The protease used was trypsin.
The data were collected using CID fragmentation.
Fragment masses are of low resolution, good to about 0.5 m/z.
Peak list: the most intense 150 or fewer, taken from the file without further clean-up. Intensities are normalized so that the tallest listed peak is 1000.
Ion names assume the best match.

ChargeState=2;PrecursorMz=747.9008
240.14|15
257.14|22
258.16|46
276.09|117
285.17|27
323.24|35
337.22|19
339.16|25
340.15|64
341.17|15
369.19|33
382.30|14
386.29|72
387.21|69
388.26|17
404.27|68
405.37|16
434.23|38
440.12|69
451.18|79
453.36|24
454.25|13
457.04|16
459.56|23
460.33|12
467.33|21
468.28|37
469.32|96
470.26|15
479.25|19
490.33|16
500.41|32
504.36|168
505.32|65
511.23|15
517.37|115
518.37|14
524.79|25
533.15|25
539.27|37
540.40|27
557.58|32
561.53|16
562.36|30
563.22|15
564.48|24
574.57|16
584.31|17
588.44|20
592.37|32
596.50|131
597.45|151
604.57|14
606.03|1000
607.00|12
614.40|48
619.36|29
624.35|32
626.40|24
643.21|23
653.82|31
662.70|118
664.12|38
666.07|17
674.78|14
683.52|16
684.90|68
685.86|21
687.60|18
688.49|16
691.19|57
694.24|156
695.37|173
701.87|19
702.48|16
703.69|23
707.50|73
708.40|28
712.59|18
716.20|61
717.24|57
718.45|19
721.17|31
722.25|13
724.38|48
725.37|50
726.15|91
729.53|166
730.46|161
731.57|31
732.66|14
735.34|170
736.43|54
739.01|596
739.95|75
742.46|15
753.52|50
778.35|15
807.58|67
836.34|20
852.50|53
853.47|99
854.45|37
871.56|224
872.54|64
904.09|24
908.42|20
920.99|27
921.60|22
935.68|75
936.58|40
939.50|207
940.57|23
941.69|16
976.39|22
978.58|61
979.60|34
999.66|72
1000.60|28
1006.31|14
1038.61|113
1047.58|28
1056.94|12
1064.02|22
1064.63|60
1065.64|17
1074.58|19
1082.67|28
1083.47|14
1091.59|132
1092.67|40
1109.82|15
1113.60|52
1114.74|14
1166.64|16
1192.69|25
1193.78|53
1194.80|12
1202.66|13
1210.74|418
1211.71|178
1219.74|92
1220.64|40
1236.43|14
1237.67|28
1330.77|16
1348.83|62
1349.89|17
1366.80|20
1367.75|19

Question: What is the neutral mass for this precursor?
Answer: 1493.787 Da = 2 × (m/z − 1.00728).

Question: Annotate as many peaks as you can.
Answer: 276.09 y2 +EK, 404.27 y3 +Q, 517.37 y4 +I, 871.56 y7 +EPQ, 999.66 y8 +K, 1113.60 y9 +N, 1210.74 y10 +P, 606.03 y10^2, 662.70 y11^2 +L, 285.17 b3 +(+57.02)-GGL, 624.35 b6 +PNK, 753.52 b7 +E, 978.58 b9 +PQ, 1091.59 b10 +I, 1219.74 b11 +Q, 1348.83 b12 +E, 386.29 y3-H2O, 724.38 y6-H2O, 853.47 y7-H2O, 1192.69 y10-H2O, 1193.78 y10-NH3, 735.34 b7-H2O, 257.14 a3, 468.28 a5, 739.01 prec-H2O^2, 405.37 y3 M+1, 518.37 y4 M+1, 872.54 y7 M+1, 979.60 b9 M+1, 1000.60 y8 M+1, 1092.67 b10 M+1, 1114.74 y9 M+1, 1194.80 y10-NH3 M+1, 1211.71 y10 M+1, 1220.64 b11 M+1, 1349.89 b12 M+1

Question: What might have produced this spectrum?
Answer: (+57.02)-GGLPNKEPQIQEK (probable)

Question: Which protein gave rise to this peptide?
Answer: Isoleucine--tRNA ligase (ileS, A6QG93), residues 18 to 30.

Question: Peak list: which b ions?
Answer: b3, b6, b7, b9, b10, b11 and b12.

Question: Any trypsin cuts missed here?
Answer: Cleavage was missed after K6, for a total of 1.

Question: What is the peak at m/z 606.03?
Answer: m/z 606.03 is due to y10^2, that is, the last 10 residues (PNKEPQIQEK), charge 2+.